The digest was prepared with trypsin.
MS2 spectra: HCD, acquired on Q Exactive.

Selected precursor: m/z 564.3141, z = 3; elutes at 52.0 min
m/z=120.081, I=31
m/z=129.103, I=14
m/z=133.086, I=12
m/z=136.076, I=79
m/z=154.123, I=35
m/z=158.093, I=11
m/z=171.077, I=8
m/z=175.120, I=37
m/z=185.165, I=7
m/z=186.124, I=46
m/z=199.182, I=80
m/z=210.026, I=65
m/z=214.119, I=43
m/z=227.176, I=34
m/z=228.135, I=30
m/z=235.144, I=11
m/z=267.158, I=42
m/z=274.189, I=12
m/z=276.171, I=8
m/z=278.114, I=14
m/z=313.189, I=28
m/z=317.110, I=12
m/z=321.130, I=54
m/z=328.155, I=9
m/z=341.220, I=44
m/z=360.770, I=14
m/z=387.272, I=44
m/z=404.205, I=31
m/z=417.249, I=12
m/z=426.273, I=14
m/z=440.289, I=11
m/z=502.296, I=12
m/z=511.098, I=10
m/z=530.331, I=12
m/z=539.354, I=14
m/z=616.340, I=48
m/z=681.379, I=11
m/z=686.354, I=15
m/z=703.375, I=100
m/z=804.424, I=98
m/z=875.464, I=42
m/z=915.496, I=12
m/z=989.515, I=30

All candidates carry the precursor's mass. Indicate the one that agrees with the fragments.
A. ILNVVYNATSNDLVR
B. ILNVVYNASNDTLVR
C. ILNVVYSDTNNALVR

Which one? A, ILNVVYNATSNDLVR.

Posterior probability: 99%
Ion assignments:
y6: 703.38
y7: 804.42
a2: 199.18
immonium Y: 136.08
y5: 616.34
internal NV-CO: 186.12
b3: 341.22
y3: 387.27
internal NV: 214.12
y8: 875.46
y1: 175.12
b2: 227.18
internal LN: 228.14
y9: 989.52
internal NVV: 313.19
y6-NH3: 686.35
internal LNVV: 426.27
internal YN: 278.11
b5: 539.35
internal SND: 317.11
y4: 502.30
y2: 274.19
b4: 440.29
y1-NH3: 158.09